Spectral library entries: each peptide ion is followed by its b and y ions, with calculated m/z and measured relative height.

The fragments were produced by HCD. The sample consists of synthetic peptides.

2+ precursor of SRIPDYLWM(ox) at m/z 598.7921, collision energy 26
166.053 55 y1
244.140 3 b2
352.133 60 y2
357.224 10 b3
366.687 1 b6 2+
423.229 3 b7 2+
454.277 1 b4
465.217 7 y3
516.269 7 b8 2+
569.304 9 b5
628.280 2 y4
732.367 19 b6
743.307 1 y5
840.360 6 y6
845.452 100 b7
953.444 2 y7
1031.531 59 b8

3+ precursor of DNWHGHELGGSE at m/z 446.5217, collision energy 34
148.060 100 y1
230.077 4 b2
235.092 28 y2
292.114 3 y3
374.152 7 b6 2+
416.156 3 b3
438.673 15 b7 2+
495.215 5 b8 2+
523.726 5 b9 2+
552.236 5 b10 2+
553.215 1 b4
610.237 1 b5
747.296 3 b6
876.338 3 b7

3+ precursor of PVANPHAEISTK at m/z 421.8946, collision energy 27
147.113 18 y1
197.128 26 b2
248.160 8 y2
268.166 4 b3
308.664 18 b6 2+
335.193 10 y3
344.182 9 b7 2+
382.208 11 b4
393.211 26 y7 2+
408.704 22 b8 2+
441.738 100 y8 2+
448.277 9 y4
465.246 12 b9 2+
479.261 7 b5
498.759 16 y9 2+
508.762 6 b10 2+
534.278 88 y10 2+
577.319 13 y5
583.812 73 y11 2+
616.320 2 b6
648.356 46 y6
687.357 1 b7
785.415 10 y7
816.400 3 b8
882.468 26 y8
929.484 2 b9
996.511 2 y9

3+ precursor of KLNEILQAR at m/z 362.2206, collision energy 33
175.119 100 y1
246.156 14 y2
374.215 66 y3
485.272 25 b4
487.299 59 y4

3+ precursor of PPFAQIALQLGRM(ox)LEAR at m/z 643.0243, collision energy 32
175.119 20 y1
195.113 10 b2
246.156 100 y2
342.181 11 b3
375.199 1 y3
413.218 12 b4
424.724 1 y7 2+
481.266 2 y8 2+
488.283 2 y4
541.277 11 b5
545.295 4 y9 2+
601.837 9 y10 2+
635.318 2 y5
637.356 54 y11 2+
646.877 3 b12 2+
654.361 11 b6
693.898 29 y12 2+
720.395 2 b13 2+
725.398 11 b7
757.927 36 y13 2+
776.937 5 b14 2+
793.446 81 y14 2+
838.482 7 b8
841.458 31 b15 2+
866.980 67 y15 2+
915.506 85 y16 2+
966.541 6 b9

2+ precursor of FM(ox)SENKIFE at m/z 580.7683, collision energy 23
148.060 37 y1
295.111 27 b2
295.129 76 y2
382.143 4 b3
408.213 2 y3
433.707 8 b7 2+
507.234 20 y8 2+
507.242 20 b8 2+
511.186 3 b4
536.308 2 y4
625.229 2 b5
650.351 7 y5
753.324 12 b6
779.393 6 y6
866.408 100 b7
866.425 100 y7
1013.461 19 y8
1013.476 19 b8

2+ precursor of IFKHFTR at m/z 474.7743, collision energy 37
175.119 22 y1
261.160 1 b2
276.167 23 y2
280.651 34 y4 2+
344.698 11 y5 2+
418.232 13 y6 2+
423.235 37 y3
560.294 100 y4
688.389 48 y5
835.457 23 y6

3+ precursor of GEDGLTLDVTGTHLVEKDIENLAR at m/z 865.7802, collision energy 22
175.119 5 y1
187.071 12 b2
302.098 8 b3
359.120 9 b4
472.204 32 b5
473.283 3 y4
479.769 4 y8 2+
573.251 18 b6
593.825 4 y10 2+
686.336 15 b7
718.896 6 y12 2+
769.420 5 y13 2+
797.931 23 y14 2+
801.362 5 b8
819.404 4 b16 2+
830.437 9 y7
848.455 85 y15 2+
883.452 6 b17 2+
897.989 29 y16 2+
900.431 8 b9
955.503 82 y17 2+
1012.045 59 y18 2+
1062.568 100 y19 2+
1119.110 5 y20 2+
1147.621 4 y21 2+
1205.135 11 y22 2+

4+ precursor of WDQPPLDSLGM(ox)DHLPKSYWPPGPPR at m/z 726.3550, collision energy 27
175.119 10 y1
262.153 15 y5 2+
302.114 25 b2
310.679 80 y6 2+
426.246 6 y4
430.172 29 b3
523.299 64 y5
527.225 7 b4
620.352 88 y6
641.341 19 y11 2+
645.309 7 b17 3+
655.333 5 y17 3+
684.344 9 y18 3+
766.412 12 y13 2+
792.732 29 y21 3+
806.431 11 y7
825.083 100 y22 3+
925.954 16 y16 2+
969.494 13 y8
1026.012 10 y18 2+
1056.526 10 y9
1188.594 7 y21 2+
1281.674 21 y11